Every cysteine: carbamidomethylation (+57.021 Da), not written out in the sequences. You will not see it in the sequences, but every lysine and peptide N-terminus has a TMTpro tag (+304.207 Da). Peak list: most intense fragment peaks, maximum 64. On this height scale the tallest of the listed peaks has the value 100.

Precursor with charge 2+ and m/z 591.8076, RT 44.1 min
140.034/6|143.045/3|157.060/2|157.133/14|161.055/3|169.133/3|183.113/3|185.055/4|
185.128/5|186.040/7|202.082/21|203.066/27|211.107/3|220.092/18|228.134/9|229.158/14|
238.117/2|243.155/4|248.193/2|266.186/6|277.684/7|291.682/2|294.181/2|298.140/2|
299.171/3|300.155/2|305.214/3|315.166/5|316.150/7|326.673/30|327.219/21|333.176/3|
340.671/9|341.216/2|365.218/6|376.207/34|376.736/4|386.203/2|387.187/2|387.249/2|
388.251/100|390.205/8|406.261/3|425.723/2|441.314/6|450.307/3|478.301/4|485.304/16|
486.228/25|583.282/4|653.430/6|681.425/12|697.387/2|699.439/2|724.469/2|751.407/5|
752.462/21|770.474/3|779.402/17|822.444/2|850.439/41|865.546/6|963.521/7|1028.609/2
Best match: T[+79.9663]PPVALNS
How sure: very strong, 99%
Modified residues: phosphorylation on T1 | Elemental formula: C43[13C]7H85N10[15N]2O18P | Calculated mass: 1181.6018 Da | Intensity explained: 43% | Backbone bonds with an ion: 5 of 7 | Taxon: Homo sapiens | Precursor neutral mass: 1181.601 Da | Cleavage: one end was not made by the enzyme
Identified fragments: y2 (220.092), y3 (333.176), y7 (697.387), b1 (486.228), b2 (583.282), b4 (779.402), b5 (850.439), b6 (963.521), y2-H2O (202.082), y2-NH3 (203.066), y3-H2O (315.166), y3-NH3 (316.150), y4-H2O (386.203), y4-NH3 (387.187), b2-H3PO4 (485.304), b4-H3PO4 (681.425), b5-H3PO4 (752.462), b6-H3PO4 (865.546), a4 (751.407), a5 (822.444), internal PPV (294.181), internal ALN (299.171), internal PPVA (365.218), internal PPVAL (478.301), cleaved tag (305.214)

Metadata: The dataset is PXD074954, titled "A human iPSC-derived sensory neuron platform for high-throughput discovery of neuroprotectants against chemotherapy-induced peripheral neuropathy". Taxonomy: Homo sapiens. The protease used was trypsin. Instrument: Orbitrap Ascend (fragmentation by HCD).